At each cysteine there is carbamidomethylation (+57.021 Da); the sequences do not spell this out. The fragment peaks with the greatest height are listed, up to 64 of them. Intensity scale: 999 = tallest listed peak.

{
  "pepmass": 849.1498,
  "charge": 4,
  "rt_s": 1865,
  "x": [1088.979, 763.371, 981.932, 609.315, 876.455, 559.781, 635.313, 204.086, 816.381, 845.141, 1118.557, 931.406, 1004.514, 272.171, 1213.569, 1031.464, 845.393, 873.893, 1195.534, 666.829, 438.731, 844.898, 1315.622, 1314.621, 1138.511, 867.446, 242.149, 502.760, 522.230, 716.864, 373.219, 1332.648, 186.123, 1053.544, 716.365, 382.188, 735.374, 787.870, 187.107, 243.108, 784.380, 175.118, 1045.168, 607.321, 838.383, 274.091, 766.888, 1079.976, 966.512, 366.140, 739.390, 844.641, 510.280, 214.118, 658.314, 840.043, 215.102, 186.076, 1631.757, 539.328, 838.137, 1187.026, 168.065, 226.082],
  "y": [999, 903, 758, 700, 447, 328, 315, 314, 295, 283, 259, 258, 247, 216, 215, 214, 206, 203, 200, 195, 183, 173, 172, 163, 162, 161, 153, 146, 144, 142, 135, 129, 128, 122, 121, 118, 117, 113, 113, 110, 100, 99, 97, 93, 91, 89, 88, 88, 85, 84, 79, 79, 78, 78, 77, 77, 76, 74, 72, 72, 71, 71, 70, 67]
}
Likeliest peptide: RDYSLQIQNVDVTDDGPYTCSVQTQHTPR (0.99)
Modifications: only the fixed ones
Calculated monoisotopic mass: 3392.5691 Da
Mass error: +0.3 ppm
Share of listed intensity explained: 86%
Cleavages seen: 22 of 28
Measured neutral mass: 3392.570 Da
Marked peaks: {"175.118": "y(1)+", "272.171": "y(2)+", "373.219": "y(3)+", "510.280": "y(4)+", "867.446": "y(7)+", "966.512": "y(8)+", "1053.544": "y(9)+", "1213.569": "y(10)+", "1314.621": "y(11)+", "787.870": "y(13)++", "1631.757": "y(14)+", "816.381": "y(14)++", "873.893": "y(15)++", "931.406": "y(16)++", "981.932": "y(17)++", "1031.464": "y(18)++", "1088.979": "y(19)++", "1138.511": "y(20)++", "1195.534": "y(21)++", "840.043": "y(22)+++", "522.230": "b(4)+", "635.313": "b(5)+", "763.371": "b(6)+", "382.188": "b(6)++", "876.455": "b(7)+", "438.731": "b(7)++", "1004.514": "b(8)+", "502.760": "b(8)++", "1118.557": "b(9)+", "559.781": "b(9)++", "609.315": "b(10)++", "1332.648": "b(11)+", "666.829": "b(11)++", "716.365": "b(12)++", "766.888": "b(13)++", "1079.976": "y(19)-H2O++", "1187.026": "y(21)-NH3++", "1315.622": "b(11)-NH3+", "658.314": "b(11)-NH3++", "607.321": "a(5)+", "735.374": "a(6)+", "844.641": "precursor-H2O++++", "844.898": "precursor-NH3++++", "186.123": "int(NV-CO)", "187.107": "int(SV)", "214.118": "int(NV)", "215.102": "int(VD)", "242.149": "int(LQ)", "243.108": "int(QN)", "716.864": "b(12)++ isotope"}

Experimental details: Digest: trypsin. How were the ions fragmented? By HCD.